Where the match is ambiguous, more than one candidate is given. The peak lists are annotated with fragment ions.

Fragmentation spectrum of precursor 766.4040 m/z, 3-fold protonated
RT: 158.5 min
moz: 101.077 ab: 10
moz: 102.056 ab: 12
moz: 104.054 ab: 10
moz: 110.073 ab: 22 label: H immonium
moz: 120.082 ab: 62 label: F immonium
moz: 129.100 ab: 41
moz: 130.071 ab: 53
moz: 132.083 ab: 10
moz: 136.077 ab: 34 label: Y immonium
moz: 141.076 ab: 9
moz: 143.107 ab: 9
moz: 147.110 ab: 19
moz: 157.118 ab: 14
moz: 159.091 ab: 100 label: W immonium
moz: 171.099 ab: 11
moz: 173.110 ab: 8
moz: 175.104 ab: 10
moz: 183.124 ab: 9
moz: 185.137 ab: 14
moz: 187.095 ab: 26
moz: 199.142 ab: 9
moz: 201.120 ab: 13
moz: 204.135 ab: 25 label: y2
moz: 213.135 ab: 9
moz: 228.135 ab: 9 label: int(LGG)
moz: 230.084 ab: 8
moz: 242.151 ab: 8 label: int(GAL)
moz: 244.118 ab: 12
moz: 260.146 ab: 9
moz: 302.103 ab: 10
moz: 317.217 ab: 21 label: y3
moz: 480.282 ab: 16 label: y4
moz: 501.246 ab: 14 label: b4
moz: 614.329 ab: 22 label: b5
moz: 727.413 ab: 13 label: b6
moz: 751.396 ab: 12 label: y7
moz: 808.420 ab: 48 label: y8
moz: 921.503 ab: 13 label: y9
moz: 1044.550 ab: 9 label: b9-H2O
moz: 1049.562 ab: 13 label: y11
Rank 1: LSYHIISTFWGALGGDVYLGK
ID confidence: very high, 99%
Other contenders: -
Modified residues: none | Molecular formula: C110H161N25O29 | Precursor error: +0.4 ppm | Explained intensity: 57% | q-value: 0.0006 | Residues whose order the peaks leave open: L1-H4, S7-W10, G11-A12, G15-V17, G20-K21

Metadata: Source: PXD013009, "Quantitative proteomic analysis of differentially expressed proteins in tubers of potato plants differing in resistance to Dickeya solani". organism=Solanum tuberosum. Experimental condition: material: tuber tissue. The peptides result from digestion with trypsin. Instrument | Q Exactive.